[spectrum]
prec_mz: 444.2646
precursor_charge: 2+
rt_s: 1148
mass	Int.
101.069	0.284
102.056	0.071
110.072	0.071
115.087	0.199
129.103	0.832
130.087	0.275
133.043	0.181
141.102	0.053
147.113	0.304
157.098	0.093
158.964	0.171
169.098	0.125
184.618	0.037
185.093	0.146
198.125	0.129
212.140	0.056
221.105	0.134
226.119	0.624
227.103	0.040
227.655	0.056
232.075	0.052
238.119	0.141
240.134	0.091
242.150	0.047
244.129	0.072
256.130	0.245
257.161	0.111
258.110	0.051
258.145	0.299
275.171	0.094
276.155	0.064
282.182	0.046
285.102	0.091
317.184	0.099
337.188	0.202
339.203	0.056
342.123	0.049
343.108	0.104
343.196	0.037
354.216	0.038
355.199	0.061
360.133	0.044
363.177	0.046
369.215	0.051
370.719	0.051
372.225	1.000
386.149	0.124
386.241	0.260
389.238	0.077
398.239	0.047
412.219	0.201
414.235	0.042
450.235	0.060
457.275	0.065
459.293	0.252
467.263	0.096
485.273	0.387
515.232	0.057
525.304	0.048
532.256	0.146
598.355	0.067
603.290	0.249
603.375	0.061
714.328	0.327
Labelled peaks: 102.056 [Imm-E], 129.103 [y1-H2O], 130.087 [y1-NH3], 147.113 [y1], 185.093 [b4-NH3(2+)], 226.119 [b2-H2O], 227.103 [b2-NH3], 244.129 [b2], 258.145 [y2-H2O], 276.155 [y2], 389.238 [y3]
Likeliest peptide: KDAAILEK 0.95
Precursor mass error: +2.5 ppm | Matched intensity: 29% | Bonds covered: 4 of 7 | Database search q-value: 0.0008 | Neutral mass: 886.515 Da
Likely co-fragmented peptide: TKSPALQAC(cam)PQK (3+, m/z 443.57): 275.171 [y2], 317.184 [b3], 372.225 [y3], 414.235 [b4], 485.273 [b5], 532.256 [y4], 598.355 [b6], 603.290 [y5]

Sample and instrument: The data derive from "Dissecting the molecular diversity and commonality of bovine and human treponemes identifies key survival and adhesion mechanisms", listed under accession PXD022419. Recorded for this sample: material: cell pellet. Proteolysis: trypsin. Instrument used: Q Exactive.